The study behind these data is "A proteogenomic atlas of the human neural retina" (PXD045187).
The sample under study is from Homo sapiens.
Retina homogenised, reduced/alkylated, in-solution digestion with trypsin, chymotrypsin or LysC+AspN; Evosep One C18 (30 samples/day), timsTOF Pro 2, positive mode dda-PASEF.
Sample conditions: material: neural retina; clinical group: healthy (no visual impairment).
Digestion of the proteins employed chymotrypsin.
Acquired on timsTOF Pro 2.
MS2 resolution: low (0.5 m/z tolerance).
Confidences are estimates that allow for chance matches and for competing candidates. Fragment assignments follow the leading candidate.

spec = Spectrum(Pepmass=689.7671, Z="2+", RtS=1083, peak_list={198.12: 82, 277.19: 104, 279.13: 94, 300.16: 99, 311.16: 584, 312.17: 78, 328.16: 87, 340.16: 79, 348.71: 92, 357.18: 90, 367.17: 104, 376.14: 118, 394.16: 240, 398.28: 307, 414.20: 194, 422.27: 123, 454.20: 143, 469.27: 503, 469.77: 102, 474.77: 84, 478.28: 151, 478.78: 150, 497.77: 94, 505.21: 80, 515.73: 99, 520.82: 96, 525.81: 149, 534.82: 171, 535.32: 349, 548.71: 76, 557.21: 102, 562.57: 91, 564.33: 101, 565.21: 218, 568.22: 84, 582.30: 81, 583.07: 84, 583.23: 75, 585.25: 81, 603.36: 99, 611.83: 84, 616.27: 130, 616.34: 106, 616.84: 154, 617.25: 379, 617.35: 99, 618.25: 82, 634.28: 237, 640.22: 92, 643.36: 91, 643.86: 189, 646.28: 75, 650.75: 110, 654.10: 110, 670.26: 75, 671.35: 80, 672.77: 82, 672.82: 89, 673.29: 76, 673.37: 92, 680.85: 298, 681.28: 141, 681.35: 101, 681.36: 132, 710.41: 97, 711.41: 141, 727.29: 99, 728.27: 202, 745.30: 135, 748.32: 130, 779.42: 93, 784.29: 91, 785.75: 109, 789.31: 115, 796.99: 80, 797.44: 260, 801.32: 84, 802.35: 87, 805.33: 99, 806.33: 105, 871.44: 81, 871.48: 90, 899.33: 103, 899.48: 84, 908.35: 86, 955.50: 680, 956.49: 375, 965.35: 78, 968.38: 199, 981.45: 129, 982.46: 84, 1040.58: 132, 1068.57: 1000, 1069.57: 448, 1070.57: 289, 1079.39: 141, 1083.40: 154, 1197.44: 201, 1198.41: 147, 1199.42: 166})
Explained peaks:
- 745.30: y7
- 908.35: y8
- 965.35: y9
- 1079.39: y11
- 300.16: b3
- 357.18: b4
- 414.20: b5
- 634.28: b7
- 748.32: b9
- 805.33: b10
- 968.38: b11
- 1083.40: b12
- 1197.44: b13
- 279.13: y2-NH3
- 394.16: y3-NH3
- 557.21: y4-NH3
- 670.26: y6-H2O
- 727.29: y7-H2O
- 728.27: y7-NH3
- 340.16: b4-NH3
- 454.20: b6-NH3
- 616.27: b7-H2O
- 617.25: b7-NH3
- 673.29: b8-H2O
- 680.85: prec-H2O 2+
- 1198.41: b13 isotope
Suggested sequence: GNQGGGYGGGYDNY, 99%
Mods: none | Chemical formula: C58H75N17O23 | Monoisotopic mass: 1377.5222 Da | Bond coverage: 10 of 13 | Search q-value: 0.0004 | Source protein: Heterogeneous nuclear ribonucleoproteins A2/B1 (HNRNPA2B1, P22626) | Taxon: Homo sapiens | Precursor neutral mass: 1377.520 Da | Residues the ladder does not order: G1-Q3